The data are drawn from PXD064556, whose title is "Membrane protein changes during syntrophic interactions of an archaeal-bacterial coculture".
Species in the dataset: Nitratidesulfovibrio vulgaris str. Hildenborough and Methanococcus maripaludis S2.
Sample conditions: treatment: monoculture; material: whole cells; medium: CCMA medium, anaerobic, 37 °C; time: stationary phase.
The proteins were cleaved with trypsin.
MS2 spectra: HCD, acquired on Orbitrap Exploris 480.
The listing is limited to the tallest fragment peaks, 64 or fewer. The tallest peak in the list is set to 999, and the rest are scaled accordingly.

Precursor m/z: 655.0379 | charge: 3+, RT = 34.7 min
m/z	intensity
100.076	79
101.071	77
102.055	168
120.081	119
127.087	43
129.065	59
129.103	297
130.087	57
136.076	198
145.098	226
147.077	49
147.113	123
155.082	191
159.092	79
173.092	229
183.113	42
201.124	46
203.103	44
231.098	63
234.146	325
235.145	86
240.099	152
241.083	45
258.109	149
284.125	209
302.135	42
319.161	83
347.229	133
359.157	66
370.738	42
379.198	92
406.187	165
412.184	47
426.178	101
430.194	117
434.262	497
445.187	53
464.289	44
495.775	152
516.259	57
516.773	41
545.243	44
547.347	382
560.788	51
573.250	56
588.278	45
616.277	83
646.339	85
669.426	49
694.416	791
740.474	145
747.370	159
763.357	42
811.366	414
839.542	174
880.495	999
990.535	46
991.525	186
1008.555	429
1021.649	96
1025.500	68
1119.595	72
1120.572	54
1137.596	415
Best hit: KVGALTVAVVTLPFSM[Oxidation]EGK
Posterior probability: 90%
PTMs: oxidation on M16 | Molecular formula: C89H151N21O26S | Intensity explained: 34% | Organism: Methanococcus maripaludis
Annotated peaks: y1 +K (147.113), y5(2+) (284.125), y7 +PF (811.366), y7(2+) (406.187), y9 +TL (1025.500), b7 (669.426), b8 +A (740.474), b8(2+) (370.738), b9 +V (839.542), b17(2+) (880.495), y1-H2O (129.103), y1-NH3 (130.087), y7-CH4SO (747.370), b11-H2O (1021.649), imm. E (102.055), imm. F (120.081)
Apparently also in the isolation window: ATEQWFLSISK, charge 2, m/z 655.34; its peaks: b2 (173.092), y2 (234.146), b3 (302.135), y3 (347.229), b4 (430.194), y4 (434.262), y5 (547.347), b5 (616.277), y6 (694.416), y8 (1008.555), y9 (1137.596)